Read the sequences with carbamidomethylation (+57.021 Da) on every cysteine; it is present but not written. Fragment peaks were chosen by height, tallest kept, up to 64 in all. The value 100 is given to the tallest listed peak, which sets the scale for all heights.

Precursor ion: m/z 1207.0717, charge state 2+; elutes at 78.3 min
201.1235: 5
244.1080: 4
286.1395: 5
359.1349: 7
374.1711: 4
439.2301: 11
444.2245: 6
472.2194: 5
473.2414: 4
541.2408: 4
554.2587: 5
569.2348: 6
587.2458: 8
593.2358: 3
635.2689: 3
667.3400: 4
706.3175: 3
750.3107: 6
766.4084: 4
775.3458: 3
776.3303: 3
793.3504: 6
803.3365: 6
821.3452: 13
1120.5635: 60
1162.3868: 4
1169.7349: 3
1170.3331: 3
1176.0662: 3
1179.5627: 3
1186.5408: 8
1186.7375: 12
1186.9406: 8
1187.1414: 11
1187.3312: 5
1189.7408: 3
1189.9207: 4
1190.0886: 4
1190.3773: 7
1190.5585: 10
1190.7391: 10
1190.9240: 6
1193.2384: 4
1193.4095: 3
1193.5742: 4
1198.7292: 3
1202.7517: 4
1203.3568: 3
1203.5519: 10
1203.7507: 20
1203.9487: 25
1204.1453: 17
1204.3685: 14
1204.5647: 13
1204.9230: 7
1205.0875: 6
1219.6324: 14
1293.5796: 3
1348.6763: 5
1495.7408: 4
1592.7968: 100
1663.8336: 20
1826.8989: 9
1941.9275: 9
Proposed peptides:
1) N(deam)LGWDYAPFEVPQEVLDYTR, 98%
Modified residues: deamidation on N1
Monoisotopic mass: 2412.1274 Da
Precursor mass error: +0.6 ppm
Share of listed intensity explained: 56%
Precursor neutral mass: 2412.129 Da
Stretches of unproven order: N1-G3, P12-E14, Y18-R20
Fragment matches:
201.1235: 5 <a2>
244.1080: 4 <internal GW>
286.1395: 5 <b3>
359.1349: 7 <internal GWD>
374.1711: 4 <internal PFE>
439.2301: 11 <y3>
444.2245: 6 <a4>
472.2194: 5 <b4>
473.2414: 4 <internal PFEV>
541.2408: 4 <?>
554.2587: 5 <y4>
569.2348: 6 <b5-H2O>
587.2458: 8 <b5>
593.2358: 3 <?>
635.2689: 3 <?>
667.3400: 4 <y5>
706.3175: 3 <?>
750.3107: 6 <b6>
766.4084: 4 <y6>
775.3458: 3 <?>
776.3303: 3 <?>
793.3504: 6 <a7>
803.3365: 6 <b7-H2O>
821.3452: 13 <b7>
1120.5635: 60 <y9>
1162.3868: 4 <?>
1169.7349: 3 <?>
1170.3331: 3 <?>
1176.0662: 3 <?>
1179.5627: 3 <?>
1186.5408: 8 <?>
1186.7375: 12 <?>
1186.9406: 8 <?>
1187.1414: 11 <?>
1187.3312: 5 <?>
1189.7408: 3 <?>
1189.9207: 4 <?>
1190.0886: 4 <?>
1190.3773: 7 <?>
1190.5585: 10 <?>
1190.7391: 10 <?>
1190.9240: 6 <?>
1193.2384: 4 <?>
1193.4095: 3 <?>
1193.5742: 4 <?>
1198.7292: 3 <?>
1202.7517: 4 <?>
1203.3568: 3 <?>
1203.5519: 10 <?>
1203.7507: 20 <?>
1203.9487: 25 <?>
1204.1453: 17 <?>
1204.3685: 14 <?>
1204.5647: 13 <?>
1204.9230: 7 <?>
1205.0875: 6 <?>
1219.6324: 14 <y10>
1293.5796: 3 <b11>
1348.6763: 5 <y11>
1495.7408: 4 <y12>
1592.7968: 100 <y13>
1663.8336: 20 <y14>
1826.8989: 9 <y15>
1941.9275: 9 <y16>

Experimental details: The origin of the sample is Synechocystis sp. PCC 6803 substr. GT-I. Sample conditions: strain: PCC 6803 substrain GT-I; material: cells; medium: BG-11; setting: turbidostat photobioreactor, artificial day-night light regime, 7% CO2. The sample was digested using trypsin. Spectra were recorded on Q Exactive HF using HCD fragmentation.